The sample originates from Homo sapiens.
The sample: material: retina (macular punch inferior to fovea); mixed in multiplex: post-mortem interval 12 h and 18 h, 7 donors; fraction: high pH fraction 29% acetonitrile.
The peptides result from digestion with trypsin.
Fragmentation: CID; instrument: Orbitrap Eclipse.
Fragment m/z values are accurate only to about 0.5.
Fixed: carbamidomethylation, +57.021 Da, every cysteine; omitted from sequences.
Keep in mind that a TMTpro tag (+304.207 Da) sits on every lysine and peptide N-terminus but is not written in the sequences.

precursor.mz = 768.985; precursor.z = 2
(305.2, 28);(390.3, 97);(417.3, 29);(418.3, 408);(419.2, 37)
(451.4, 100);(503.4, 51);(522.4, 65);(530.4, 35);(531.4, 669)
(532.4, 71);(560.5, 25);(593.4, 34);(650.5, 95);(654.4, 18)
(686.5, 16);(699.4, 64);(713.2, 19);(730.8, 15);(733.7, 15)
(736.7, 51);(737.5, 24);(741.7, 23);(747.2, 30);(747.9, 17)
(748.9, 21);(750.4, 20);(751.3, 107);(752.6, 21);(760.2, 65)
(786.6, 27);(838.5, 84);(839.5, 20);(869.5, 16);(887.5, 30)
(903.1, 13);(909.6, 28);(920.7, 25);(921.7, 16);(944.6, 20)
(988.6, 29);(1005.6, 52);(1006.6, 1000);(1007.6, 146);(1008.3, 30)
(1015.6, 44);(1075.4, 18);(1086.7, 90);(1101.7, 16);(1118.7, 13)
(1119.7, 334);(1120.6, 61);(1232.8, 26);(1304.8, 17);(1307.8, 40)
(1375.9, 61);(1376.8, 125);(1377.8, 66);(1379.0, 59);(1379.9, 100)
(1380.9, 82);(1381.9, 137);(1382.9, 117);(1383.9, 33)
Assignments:
ion	m/z
y1 +K	451.4
y2 +A	522.4
y3 +A	593.4
y7	1005.6
y7^2+	503.4
y8 +N	1119.7
y8^2+	560.5
b1 +I	418.3
b2 +N	532.4
b6	944.6
b7 +A	1015.6
b8 +A	1086.7
y7-17	988.6
y8-18	1101.7
a1	390.3
p-18^2+	760.2
b1 isotope	419.2
y8 isotope	1120.6
Best hit: INEVLAAAK
Reliability: fairly high
Next best: nothing close
Molecular formula: C57[13C]14H123N13[15N]4O19; Calculated monoisotopic mass: 1535.9532 Da; Explained intensity: 30%; Backbone bonds with an ion: 5 of 8; Protein match: Centrosomal protein of 152 kDa (CEP152, O94986); Location: 990-998; Protein's organism: Homo sapiens; Order taken from the database: E3-A6